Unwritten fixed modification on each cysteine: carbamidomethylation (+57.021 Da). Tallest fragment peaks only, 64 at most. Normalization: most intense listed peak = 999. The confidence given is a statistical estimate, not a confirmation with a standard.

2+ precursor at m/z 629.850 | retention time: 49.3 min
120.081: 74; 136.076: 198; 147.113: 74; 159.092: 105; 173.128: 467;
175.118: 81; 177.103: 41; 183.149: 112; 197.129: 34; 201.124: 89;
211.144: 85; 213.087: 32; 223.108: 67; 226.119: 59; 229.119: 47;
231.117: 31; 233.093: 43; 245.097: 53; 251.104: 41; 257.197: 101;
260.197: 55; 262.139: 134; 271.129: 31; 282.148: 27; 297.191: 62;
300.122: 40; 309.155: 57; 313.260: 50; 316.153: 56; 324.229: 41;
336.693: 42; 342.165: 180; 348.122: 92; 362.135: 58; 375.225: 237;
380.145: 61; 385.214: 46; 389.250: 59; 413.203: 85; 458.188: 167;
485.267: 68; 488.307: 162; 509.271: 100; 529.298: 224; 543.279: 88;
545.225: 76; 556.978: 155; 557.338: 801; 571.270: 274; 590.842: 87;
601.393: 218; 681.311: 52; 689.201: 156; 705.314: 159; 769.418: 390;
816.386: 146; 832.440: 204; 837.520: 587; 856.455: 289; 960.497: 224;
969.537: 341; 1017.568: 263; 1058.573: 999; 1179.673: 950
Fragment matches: 147.11 y1; 262.14 y2; 375.23 y3; 488.31 y4; 601.39 y5; 1058.57 y9; 201.12 b2; 316.15 b3; 545.23 b5; 173.13 a2; 458.19 internal IDND
Candidates:
  SIDNDILLIDK (prob. 0.65)
  SIDNDILIIDK (prob. 0.30)
Observed mass: 1257.685 Da

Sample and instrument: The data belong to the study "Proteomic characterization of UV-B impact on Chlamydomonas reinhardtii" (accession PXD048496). Sampled organism(s): Chlamydomonas reinhardtii. Sample details: material: cells, membrane-enriched pellet; treatment: UV-B; time: 16 h; medium: High Salt Medium. Enzyme used for proteolysis: trypsin. The data come from Q Exactive HF.